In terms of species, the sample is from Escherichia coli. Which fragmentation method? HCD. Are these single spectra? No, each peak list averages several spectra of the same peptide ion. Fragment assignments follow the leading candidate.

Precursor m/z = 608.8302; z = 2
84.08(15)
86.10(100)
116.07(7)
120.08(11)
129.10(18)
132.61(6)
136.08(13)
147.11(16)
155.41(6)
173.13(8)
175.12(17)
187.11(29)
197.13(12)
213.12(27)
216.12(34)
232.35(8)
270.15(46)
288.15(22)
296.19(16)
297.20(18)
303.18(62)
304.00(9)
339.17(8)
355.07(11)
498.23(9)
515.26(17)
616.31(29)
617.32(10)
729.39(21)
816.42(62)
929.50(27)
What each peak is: [(175.12, "y1"), (303.18, "y2"), (515.26, "y4"), (616.31, "y5"), (729.39, "y6"), (816.42, "y7"), (929.50, "y8"), (288.15, "b3"), (498.23, "y4-NH3"), (270.15, "b3-H2O"), (86.10, "imm(L/I)"), (617.32, "y5 isotope")]
Suggested sequence: SSILSITPDQR - 0.99
Calculated mass: 1215.6459 Da
Intensity explained: 61%
Backbone bonds with an ion: 7 of 10
From protein: L-lactate permease (lldP, P33231)
Residues: 105-115
Species: Escherichia coli